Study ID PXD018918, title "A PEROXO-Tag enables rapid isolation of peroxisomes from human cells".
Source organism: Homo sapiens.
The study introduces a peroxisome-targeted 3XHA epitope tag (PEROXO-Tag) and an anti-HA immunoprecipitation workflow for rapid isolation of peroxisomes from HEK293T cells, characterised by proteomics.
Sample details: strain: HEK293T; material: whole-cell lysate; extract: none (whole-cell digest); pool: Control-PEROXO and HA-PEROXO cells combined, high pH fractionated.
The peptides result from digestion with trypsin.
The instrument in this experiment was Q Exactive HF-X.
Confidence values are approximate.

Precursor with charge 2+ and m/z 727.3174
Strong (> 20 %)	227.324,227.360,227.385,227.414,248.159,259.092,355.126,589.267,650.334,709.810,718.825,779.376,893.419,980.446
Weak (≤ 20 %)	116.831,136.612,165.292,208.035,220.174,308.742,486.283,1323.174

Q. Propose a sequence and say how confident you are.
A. EENTSNESTDVTK
How sure: 99%

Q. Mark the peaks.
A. 980.446 y9, 893.419 y8, 248.159 y2, 650.334 y6, 355.126 b3-H2O, 779.376 y7, 259.092 b2, 589.267 y11-H2O^2

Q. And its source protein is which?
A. Histone acetyltransferase p300 (EP300, Q09472), residues 1530 to 1542.

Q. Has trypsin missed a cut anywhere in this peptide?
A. Missed cleavages: none.